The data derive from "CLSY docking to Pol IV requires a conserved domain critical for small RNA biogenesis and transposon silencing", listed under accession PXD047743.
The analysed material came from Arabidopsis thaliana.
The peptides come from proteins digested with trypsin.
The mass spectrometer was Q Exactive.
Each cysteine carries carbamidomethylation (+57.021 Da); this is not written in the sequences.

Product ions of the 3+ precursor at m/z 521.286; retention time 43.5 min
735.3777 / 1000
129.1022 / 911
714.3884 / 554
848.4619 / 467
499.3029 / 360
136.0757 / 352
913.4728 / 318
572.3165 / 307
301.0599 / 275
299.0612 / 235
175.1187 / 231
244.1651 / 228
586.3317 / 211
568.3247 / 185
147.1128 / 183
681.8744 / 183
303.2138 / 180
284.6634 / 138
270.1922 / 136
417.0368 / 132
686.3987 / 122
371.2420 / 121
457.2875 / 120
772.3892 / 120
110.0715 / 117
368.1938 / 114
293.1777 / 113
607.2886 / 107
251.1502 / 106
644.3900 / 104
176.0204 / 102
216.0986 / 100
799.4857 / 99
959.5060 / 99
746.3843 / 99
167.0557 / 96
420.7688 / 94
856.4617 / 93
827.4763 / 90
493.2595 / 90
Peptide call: RITQSQIYDRPGK
Estimated probability: 0.99
Alternatives: none
PTMs: none
Theoretical neutral mass: 1560.8372 Da
Share of listed intensity explained: 64%
Bond coverage: 9 of 12
Precursor neutral mass: 1560.836 Da
Peak assignments: [(129.1022, "y1-18"), (136.0757, "Imm-Y"), (147.1128, "y1"), (216.0986, "internal-QS"), (270.1922, "b2"), (284.6634, "b5-18^2"), (368.1938, "y6^2"), (371.2420, "b3"), (457.2875, "y4"), (499.3029, "b4"), (568.3247, "b5-18"), (572.3165, "y5"), (586.3317, "b5"), (686.3987, "a6"), (714.3884, "b6"), (735.3777, "y6"), (827.4763, "b7"), (848.4619, "y7"), (959.5060, "y8-17")]